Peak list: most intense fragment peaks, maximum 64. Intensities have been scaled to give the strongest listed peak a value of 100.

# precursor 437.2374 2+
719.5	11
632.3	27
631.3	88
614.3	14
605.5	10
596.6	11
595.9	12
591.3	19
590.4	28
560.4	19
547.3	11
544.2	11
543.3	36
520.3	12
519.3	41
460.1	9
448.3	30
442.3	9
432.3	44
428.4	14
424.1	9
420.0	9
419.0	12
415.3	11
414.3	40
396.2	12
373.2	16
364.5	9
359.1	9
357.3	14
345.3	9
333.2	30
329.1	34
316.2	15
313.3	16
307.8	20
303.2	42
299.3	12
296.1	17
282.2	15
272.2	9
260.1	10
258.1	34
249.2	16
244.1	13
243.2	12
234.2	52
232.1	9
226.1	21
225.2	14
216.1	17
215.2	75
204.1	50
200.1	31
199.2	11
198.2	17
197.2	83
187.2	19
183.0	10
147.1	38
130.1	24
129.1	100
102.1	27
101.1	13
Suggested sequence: EIAQEVGK (confidence 99%)
Precursor error: -0.1 ppm
Explained intensity: 40%
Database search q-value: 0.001
Taxon: Ruminiclostridium cellulolyticum
Measured neutral mass: 872.460 Da
Order not fixed by the main ion series: E1-I2
Fragment annotation:
147.1	y1
204.1	y2
303.2	y3
432.3	y4
560.4	y5
631.3	y6
316.2	y6^2
243.2	b2
442.3	b4
129.1	y1-H2O
614.3	y6-NH3
225.2	b2-H2O
296.1	b3-H2O
102.1	a1
215.2	a2
428.4	precursor-H2O^2
632.3	y6 isotope

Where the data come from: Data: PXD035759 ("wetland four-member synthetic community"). Recorded for this sample: organism: Ruminiclostridium cellulolyticum + Desulfovibrio vulgaris + Methanospirillum hungatei + Methanosaeta concilii; strain: H10 + Hildenborough + JF-1 + GP6; material: cells (quad-culture cell pellet); medium: modified VM medium with 10 g/L cellulose. Protease used: trypsin. Data were collected with HCD fragmentation on LTQ Orbitrap Elite. Fragment m/z values are accurate only to about 0.5.